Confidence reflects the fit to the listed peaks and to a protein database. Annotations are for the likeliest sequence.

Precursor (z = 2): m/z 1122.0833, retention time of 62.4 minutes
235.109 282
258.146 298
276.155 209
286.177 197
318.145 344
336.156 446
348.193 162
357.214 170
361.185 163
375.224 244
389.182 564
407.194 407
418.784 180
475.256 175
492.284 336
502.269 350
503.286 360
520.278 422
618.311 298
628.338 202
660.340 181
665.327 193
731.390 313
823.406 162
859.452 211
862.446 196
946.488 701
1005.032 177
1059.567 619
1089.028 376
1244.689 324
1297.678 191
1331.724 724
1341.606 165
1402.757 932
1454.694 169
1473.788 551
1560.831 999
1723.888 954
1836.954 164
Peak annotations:
y2 276.155
y3 375.224
y4 503.286
y5 618.311
y6 731.390
y7 859.452
y8 946.488
y9 1059.567
y10 1244.689
y11 1331.724
y12 1402.757
y13 1473.788
y14 1560.831
y15 1723.888
y15++ 862.446
y16 1836.954
y18++ 1005.032
b2 235.109
b3 336.156
b4 407.194
b5 520.278
b12 1297.678
y2-H2O 258.146
y3-H2O 357.214
b3-H2O 318.145
b4-H2O 389.182
b5-H2O 502.269
b6-H2O 665.327
b8-H2O 823.406
a5 492.284
internal TAL 286.177
internal ALY 348.193
Top hit: YATALYSAASK[Carbamidomethyl]LSQLDQVEK
Conf.: 90%
Formula: C99H159N25O34
Matched intensity: 89%
Bonds covered: 17 of 19
Protein: ATP synthase subunit O, mitochondrial (ATPsynO, Q24439)
Residues: 36-55
Species: Drosophila melanogaster

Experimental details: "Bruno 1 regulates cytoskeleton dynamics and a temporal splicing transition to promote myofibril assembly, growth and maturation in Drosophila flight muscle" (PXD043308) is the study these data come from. Sample organism: Drosophila melanogaster. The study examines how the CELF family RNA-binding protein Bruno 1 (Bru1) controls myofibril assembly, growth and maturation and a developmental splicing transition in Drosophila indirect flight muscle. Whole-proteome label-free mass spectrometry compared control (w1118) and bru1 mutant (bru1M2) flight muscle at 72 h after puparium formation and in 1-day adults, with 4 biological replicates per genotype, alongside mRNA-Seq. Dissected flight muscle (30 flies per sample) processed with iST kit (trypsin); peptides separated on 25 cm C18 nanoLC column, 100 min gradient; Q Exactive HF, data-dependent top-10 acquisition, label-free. Conditions of this sample: material: flight muscle. Proteins were proteolysed with trypsin. Spectra were acquired by HCD fragmentation; the instrument was Q Exactive HF.